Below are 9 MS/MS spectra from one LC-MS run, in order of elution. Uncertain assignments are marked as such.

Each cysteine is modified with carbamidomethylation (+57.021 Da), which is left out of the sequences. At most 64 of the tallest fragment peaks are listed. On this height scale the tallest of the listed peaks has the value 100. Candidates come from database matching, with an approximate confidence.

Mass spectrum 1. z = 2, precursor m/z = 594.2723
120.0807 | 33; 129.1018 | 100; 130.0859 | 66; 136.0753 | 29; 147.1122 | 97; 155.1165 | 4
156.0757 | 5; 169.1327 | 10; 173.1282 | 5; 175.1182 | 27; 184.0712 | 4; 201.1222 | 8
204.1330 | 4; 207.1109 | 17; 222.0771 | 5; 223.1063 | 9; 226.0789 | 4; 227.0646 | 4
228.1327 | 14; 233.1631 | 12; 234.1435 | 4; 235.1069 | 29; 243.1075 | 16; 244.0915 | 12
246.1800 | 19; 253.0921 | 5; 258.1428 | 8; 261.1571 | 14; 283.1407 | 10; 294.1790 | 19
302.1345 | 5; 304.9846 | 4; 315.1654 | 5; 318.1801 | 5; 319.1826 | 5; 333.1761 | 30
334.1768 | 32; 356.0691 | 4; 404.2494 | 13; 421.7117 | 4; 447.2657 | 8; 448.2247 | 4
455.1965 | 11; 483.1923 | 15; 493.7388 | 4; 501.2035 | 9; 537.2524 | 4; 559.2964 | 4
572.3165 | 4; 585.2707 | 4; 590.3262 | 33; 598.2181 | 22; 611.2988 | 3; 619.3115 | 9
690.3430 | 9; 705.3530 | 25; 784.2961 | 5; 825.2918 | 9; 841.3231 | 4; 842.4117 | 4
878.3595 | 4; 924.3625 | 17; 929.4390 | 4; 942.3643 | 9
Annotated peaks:
ion	m/z
y1 +K	147.11
y2 +V	246.18
y4 +GT	404.25
y5 +W	590.33
y6 +N[Deamidated]	705.35
y7 +H	842.41
y7++	421.71
y8 +S	929.44
y9++ +G	493.74
y10++ +S	537.25
b6	483.19
b7 +N[Deamidated]	598.22
b8 +W	784.30
b9 +G	841.32
b10 +T	942.36
y1-H2O	129.10
y1-NH3	130.09
y5-H2O	572.32
b3-H2O	184.07
b10-H2O	924.36
a6	455.20
precursor-H2O++	585.27
internal GTV	258.14
Rank 1: GGSGSHN[Deamidated]WGTVK (99%)
Elemental formula: C50H74N16O18; Precursor mass error: -5.6 ppm; Intensity explained: 51%; Protein match: SERPINE1 mRNA-binding protein 1 (Serbp1, Q9CY58)

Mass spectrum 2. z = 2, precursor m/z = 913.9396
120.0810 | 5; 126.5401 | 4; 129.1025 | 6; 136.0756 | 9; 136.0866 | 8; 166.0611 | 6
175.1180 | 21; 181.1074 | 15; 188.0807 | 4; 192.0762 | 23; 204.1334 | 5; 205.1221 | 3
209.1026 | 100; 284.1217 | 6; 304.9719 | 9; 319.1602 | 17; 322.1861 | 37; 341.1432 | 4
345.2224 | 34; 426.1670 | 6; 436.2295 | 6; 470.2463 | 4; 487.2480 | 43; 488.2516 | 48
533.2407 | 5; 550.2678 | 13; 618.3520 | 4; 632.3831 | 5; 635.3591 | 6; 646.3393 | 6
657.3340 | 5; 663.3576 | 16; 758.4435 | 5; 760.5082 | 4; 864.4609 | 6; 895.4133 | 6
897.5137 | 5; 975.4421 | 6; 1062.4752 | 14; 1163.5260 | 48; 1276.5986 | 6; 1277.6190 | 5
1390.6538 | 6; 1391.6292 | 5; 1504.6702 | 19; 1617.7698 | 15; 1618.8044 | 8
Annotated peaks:
ion	m/z
y1 +R	175.12
y3 +GL	345.22
y10	975.44
y11 +S	1062.48
y12 +T	1163.53
y13 +I	1276.60
y14 +N	1390.65
y15 +N	1504.67
y16 +L	1617.77
b2 +AH	209.10
b3 +L	322.19
b4 +N	436.23
b5 +N	550.27
b6 +I	663.36
b5-NH3	533.24
b6-NH3	646.34
a2	181.11
a6	635.36
Rank 1: AHLNNITSSGGEQGDGLR isolated at M+1 (99%)
Elemental formula: C73H120N26O29; Intensity explained: 58%; Protein match: Spindle and centriole-associated protein 1 (Spice1, Q8C804)

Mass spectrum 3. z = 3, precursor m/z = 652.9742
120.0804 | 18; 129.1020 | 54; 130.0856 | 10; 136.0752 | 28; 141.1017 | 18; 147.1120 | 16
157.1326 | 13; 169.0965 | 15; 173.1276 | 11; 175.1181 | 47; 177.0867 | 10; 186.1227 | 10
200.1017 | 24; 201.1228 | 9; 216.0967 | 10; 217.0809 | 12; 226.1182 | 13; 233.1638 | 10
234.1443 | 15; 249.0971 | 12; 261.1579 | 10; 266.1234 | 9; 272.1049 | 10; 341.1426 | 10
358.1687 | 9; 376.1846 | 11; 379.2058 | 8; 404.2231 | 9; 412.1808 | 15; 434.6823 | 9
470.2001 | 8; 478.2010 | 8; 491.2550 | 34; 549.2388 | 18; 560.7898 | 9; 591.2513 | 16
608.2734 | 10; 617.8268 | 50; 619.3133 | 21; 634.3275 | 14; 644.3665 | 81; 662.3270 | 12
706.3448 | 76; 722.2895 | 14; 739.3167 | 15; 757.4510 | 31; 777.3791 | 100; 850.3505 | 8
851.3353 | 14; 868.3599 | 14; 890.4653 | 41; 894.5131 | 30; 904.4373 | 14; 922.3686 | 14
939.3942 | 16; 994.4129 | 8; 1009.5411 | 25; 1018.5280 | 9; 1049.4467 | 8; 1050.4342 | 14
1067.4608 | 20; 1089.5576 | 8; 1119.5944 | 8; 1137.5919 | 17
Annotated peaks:
ion	m/z
y1 +R	175.12
y3 +TQ	404.22
y4 +S	491.26
y5 +Q	619.31
y6 +S	706.34
y7 +A	777.38
y8 +L	890.47
y9 +Q	1018.53
y10 +A	1089.56
b2 +QH	266.12
b3 +L	379.21
b5 +N[Deamidated]N	608.27
b6 +M	739.32
b7 +E	868.36
b7++	434.68
b8 +A	939.39
b8++	470.20
b9 +Q	1067.46
b2-NH3	249.10
b5-NH3	591.25
b6-NH3	722.29
b7-H2O	850.35
b7-NH3	851.34
b8-NH3	922.37
b9-H2O	1049.45
b9-NH3	1050.43
internal AQ	200.10
internal SQ	216.10
Rank 1: QHLN[Deamidated]NMEAQLASQSTQR (50%); or QHLNN[Deamidated]MEAQLASQSTQR (50%)
Protein match: Nucleoprotein TPR (Tpr, F6ZDS4)

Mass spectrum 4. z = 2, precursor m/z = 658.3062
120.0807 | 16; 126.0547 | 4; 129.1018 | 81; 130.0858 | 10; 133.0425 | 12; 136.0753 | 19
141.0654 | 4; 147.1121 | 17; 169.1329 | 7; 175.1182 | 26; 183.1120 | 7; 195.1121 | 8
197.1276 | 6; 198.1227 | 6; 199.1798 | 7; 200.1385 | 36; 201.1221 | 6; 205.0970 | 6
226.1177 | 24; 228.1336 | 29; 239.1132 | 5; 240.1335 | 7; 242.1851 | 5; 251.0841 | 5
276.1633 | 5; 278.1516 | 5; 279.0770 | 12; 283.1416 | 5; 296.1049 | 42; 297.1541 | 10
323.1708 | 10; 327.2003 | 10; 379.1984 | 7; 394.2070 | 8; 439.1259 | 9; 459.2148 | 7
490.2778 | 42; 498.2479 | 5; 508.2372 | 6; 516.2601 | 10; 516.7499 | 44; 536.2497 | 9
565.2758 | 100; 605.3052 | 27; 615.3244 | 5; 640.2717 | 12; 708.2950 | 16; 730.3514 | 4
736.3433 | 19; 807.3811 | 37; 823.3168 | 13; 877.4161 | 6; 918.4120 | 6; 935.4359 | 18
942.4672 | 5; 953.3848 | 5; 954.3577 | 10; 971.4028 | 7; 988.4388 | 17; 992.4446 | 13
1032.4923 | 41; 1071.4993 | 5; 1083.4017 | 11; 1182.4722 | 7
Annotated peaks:
ion	m/z
y1 +R	175.12
y4 +ALM	490.28
y5 +N[Deamidated]	605.31
y6 +M	736.34
y7 +A	807.38
y8 +Q	935.44
y9 +P	1032.49
y9++	516.75
y10++ +P	565.28
y8-NH3	918.41
y9-NH3++	508.24
b10-H2O	992.44
internal PQA	297.15
internal PPQ	323.17
internal PPQA	394.21
internal PPQAMN[Deamidated]	640.27
Rank 1: ADPPQAMN[Deamidated]ALMR (99%)
Elemental formula: C54H90N16O18S2; Precursor mass error: -6.2 ppm; Intensity explained: 43%; Protein match: Interleukin enhancer-binding factor 3 (Ilf3, Q9Z1X4)

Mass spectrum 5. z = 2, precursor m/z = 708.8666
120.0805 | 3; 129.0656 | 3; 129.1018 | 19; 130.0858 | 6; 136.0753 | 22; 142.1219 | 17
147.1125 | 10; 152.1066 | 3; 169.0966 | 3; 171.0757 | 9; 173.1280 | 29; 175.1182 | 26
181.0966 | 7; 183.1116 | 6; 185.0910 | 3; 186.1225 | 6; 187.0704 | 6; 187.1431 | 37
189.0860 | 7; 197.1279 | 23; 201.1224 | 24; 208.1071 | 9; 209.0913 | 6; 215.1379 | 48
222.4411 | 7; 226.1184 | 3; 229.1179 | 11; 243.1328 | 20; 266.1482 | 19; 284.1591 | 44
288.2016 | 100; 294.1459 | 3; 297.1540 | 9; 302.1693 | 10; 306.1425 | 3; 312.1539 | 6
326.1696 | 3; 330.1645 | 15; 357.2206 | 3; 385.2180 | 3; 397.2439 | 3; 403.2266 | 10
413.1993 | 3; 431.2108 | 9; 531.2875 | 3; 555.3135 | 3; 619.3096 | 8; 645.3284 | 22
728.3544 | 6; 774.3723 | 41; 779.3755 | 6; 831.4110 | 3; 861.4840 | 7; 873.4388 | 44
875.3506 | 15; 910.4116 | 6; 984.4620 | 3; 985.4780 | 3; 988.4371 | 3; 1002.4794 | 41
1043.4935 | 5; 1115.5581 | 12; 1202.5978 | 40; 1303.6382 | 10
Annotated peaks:
ion	m/z
y1 +R	175.12
y2 +L	288.20
y3 +N[Deamidated]	403.23
y4 +Q	531.29
y5 +N	645.33
y6 +E	774.37
y7 +V	873.44
y8 +E	1002.48
y9 +L	1115.56
y10 +S	1202.60
y11 +T	1303.64
b2 +IT	215.14
b3 +S	302.17
y3-H2O	385.22
y8-H2O	984.46
b2-H2O	197.13
b3-H2O	284.16
b4-H2O	397.24
a2	187.14
internal TS-H2O	171.08
internal SL-CO	173.13
internal SL-H2O	183.11
internal TS	189.09
internal SL	201.12
internal EV	229.12
internal LE	243.13
internal SLE-H2O	312.15
internal SLE	330.16
internal TSLE	431.21
Rank 1: ITSLEVENQN[Deamidated]LR (99%)
Elemental formula: C59H101N17O23; Precursor mass error: -4.9 ppm; Intensity explained: 73%; Protein match: Elongation factor 1-delta (Eef1d, P57776)

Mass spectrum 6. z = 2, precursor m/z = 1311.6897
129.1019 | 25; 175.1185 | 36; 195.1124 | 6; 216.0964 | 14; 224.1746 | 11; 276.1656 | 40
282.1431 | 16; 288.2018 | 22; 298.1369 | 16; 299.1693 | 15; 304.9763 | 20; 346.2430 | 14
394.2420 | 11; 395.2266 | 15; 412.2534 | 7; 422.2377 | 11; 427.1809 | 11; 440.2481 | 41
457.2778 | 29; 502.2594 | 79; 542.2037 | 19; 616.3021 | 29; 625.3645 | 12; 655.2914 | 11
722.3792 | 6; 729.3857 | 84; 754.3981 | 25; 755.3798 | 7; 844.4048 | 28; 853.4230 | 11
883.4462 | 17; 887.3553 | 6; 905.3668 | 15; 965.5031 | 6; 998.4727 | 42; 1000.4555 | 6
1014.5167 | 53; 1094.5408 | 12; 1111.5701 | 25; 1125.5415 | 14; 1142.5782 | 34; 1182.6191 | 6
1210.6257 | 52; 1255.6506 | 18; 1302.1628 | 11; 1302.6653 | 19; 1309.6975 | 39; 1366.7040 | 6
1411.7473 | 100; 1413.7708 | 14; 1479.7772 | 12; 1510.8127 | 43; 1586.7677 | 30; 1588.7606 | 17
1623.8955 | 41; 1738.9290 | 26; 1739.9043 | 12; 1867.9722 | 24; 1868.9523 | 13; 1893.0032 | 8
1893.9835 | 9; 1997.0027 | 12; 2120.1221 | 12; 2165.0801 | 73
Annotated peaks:
ion	m/z
y1 +R	175.12
y2 +T	276.17
y4 +PE	502.26
y5 +N	616.30
y6 +L	729.39
y7 +D	844.40
y9 +GL	1014.52
y10 +Q	1142.58
y11 +L	1255.65
y13 +VG	1411.75
y14 +V	1510.81
y15 +L	1623.90
y16 +D	1738.93
y17 +E	1867.97
y18 +E	1997.00
y20 +PA	2165.08
b4	457.28
b6 +PA	625.36
b7 +E	754.40
b8 +E	883.45
b9 +D	998.47
b10 +L	1111.57
b11 +V	1210.63
b12 +V	1309.70
b13 +G	1366.70
b14 +L	1479.78
b18	1893.00
b20 +LN	2120.12
y10-NH3	1125.54
b2-H2O	224.17
b4-NH3	440.25
b10-NH3	1094.54
precursor-H2O++	1302.16
precursor-NH3++	1302.67
internal SQ	216.10
internal PAE	298.14
internal GLQ	299.17
internal LQGL	412.25
internal PAEE	427.18
internal PAEED	542.20
internal PAEEDL	655.29
Rank 1: KLSQPAEEDLVVGLQGLDLNPETR isolated at M+1 (99%)
Elemental formula: C113H189N31O40; Intensity explained: 80%; Protein match: Protein deacetylase HDAC6 (Hdac6, Q9Z2V5)

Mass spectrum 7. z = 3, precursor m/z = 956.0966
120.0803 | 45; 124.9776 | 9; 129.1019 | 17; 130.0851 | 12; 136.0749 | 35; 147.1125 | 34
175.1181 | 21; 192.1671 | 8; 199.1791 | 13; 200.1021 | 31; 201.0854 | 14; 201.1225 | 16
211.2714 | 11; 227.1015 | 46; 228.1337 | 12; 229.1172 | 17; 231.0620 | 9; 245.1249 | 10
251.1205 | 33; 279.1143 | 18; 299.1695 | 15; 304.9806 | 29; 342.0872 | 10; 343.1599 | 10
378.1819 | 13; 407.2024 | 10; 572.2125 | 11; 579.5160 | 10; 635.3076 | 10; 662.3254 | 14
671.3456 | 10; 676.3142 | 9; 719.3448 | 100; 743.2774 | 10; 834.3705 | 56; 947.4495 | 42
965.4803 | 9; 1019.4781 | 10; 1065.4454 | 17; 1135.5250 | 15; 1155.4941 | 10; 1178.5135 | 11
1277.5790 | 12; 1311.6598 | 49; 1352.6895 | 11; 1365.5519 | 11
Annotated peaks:
ion	m/z
y1 +R	175.12
y3 +MT	407.20
y6 +PSA	662.33
y7 +G	719.34
y8 +D	834.37
y9 +L	947.45
y11 +GM	1135.53
y13 +DD	1365.55
b2 +AQ	200.10
b3 +V	299.17
internal DIN	343.16
Rank 1: AQVEMGAQVLDINMDDGMLDGPSAMTR isolated at M+1 (90%)
Elemental formula: C116H193N33O43S4; Intensity explained: 35%; Protein match: Methionine synthase (Mtr, A6H5Y3)

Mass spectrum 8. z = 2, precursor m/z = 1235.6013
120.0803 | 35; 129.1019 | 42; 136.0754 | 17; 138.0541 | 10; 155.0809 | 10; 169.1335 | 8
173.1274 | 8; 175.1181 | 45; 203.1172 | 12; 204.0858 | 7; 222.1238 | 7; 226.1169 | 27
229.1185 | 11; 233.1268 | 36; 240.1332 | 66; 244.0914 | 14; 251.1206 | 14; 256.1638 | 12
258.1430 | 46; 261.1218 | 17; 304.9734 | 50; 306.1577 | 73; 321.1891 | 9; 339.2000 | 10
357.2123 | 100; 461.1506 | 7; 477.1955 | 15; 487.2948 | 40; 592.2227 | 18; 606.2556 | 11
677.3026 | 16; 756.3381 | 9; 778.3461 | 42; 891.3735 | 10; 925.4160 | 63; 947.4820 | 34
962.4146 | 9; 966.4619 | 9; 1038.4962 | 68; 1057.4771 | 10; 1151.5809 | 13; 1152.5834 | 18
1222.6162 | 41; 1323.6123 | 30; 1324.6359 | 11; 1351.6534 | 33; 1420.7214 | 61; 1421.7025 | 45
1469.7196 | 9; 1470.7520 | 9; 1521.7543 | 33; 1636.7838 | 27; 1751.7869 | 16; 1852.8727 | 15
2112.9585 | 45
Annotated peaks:
ion	m/z
y1 +R	175.12
y2 +M	306.16
y5 +QGD	606.26
y6 +A	677.30
y7 +T	778.35
y8 +F	925.42
y9 +I	1038.50
y10 +I	1151.58
y11 +A	1222.62
y12 +E	1351.65
y14 +GL	1521.75
y15 +D	1636.78
y16 +D	1751.79
y17 +T	1852.87
y19 +PY	2112.96
b2 +EK	258.14
b3 +V	357.21
b2-H2O	240.13
b3-H2O	339.20
internal PY-CO	233.13
internal PY	261.12
internal PYTD	477.20
internal PYTDD	592.22
F immonium	120.08
Y immonium	136.08
y10 isotope	1152.58
Rank 1: EKVPYTDDGLEAIIFTAQGDMR isolated at M+1 (99%)
Elemental formula: C108H169N27O37S; Intensity explained: 63%; Protein match: Replication factor C subunit 2 (Rfc2, Q9WUK4)

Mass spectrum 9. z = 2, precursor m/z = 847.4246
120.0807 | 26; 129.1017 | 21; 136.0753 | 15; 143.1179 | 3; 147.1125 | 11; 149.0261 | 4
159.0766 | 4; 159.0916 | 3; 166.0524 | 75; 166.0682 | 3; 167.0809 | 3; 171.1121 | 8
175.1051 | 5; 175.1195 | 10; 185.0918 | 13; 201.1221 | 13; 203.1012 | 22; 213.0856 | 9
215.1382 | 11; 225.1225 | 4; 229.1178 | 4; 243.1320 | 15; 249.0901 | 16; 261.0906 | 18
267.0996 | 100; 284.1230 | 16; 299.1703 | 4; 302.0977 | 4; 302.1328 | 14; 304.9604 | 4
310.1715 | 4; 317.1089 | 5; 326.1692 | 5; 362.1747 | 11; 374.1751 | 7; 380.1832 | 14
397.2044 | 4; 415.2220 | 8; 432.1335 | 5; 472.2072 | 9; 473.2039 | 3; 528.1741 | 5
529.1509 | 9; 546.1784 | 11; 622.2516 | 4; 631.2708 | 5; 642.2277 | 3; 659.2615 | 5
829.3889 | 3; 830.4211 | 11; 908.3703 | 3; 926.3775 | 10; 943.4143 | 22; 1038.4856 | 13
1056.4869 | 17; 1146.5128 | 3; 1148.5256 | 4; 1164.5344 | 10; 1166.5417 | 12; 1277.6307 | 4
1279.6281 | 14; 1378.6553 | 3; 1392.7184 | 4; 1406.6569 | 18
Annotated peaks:
ion	m/z
y2 +GV	175.11
y9	1038.49
y10 +Q	1166.54
y11 +L	1279.63
y12 +L	1392.72
b3 +ETA	302.13
b4 +L	415.22
b10	1164.53
b11 +L	1277.63
b12 +E	1406.66
y10-H2O	1148.53
b2-H2O	213.09
b3-H2O	284.12
b4-H2O	397.20
b10-H2O	1146.51
a2	203.10
a12	1378.66
Rank 1: ETALLQELEDLELGV with a sodium ion in place of a proton (+21.982 Da) (unlocalised) (90%)
Protein match: Eukaryotic translation initiation factor 2A (Eif2a, Q8BJW6)

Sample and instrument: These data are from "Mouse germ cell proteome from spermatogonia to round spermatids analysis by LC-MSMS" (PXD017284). Species: Mus musculus. The sample: material: male germ cells; fraction: fraction 1. Digested with trypsin. The measurements used Q Exactive HF as the mass spectrometer and HCD for fragmentation.